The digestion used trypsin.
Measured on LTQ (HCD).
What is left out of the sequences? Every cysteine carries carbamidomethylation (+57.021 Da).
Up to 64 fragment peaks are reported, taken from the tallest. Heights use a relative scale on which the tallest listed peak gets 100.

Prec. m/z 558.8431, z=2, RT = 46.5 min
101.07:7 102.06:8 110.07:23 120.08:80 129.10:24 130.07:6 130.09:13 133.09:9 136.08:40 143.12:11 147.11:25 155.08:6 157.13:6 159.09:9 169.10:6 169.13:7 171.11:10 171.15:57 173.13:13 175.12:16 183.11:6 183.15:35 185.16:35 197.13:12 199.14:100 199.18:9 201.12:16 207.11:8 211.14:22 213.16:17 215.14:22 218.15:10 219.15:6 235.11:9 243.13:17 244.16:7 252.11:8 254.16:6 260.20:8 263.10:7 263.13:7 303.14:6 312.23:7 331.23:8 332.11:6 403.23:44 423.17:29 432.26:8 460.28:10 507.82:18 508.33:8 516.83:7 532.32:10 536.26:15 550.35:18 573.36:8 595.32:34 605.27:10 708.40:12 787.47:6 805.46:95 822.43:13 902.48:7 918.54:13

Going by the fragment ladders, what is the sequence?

Precursor m/z 558.8431 at 2+ works out to 1115.672 Da neutral mass.

The y series is read from the C-terminus and starts from water plus a proton (19.018):
y1 175.12: +156.10 = R
y? 432.26: +257.14 = a gap consistent with E + K, or R + T
y? 595.32: +163.06 = Y
y? 708.40: +113.08 = L/I
y? 805.46: +97.06 = P
y? 918.54: +113.08 = L/I
What is left from the last y ion to MH+: 198.14 = a gap consistent with V + V

Reading from the N-terminal end, the b series starts at a proton (1.007):
b2 199.14: +198.13 = a gap consistent with V + V
b3 312.23: +113.09 = L/I

Partial sequence: {198.13}LPLY{257.14}R. L = Leu or Ile.

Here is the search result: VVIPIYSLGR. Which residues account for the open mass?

- VV: calculated 198.137, observed 198.13
- SLG: calculated 257.138, observed 257.14
Whole peptide: calculated 1115.670 Da, measured 1115.672.

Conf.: very high
Ion assignments:
- immonium Y, 136.08
- a2+, 171.15
- y1+, 175.12
- b2+, 199.14
- b3+, 312.23
- y7++, 403.23
- y4+, 432.26
- y5+, 595.32
- y6+, 708.40
- y7+, 805.46
- y8+, 918.54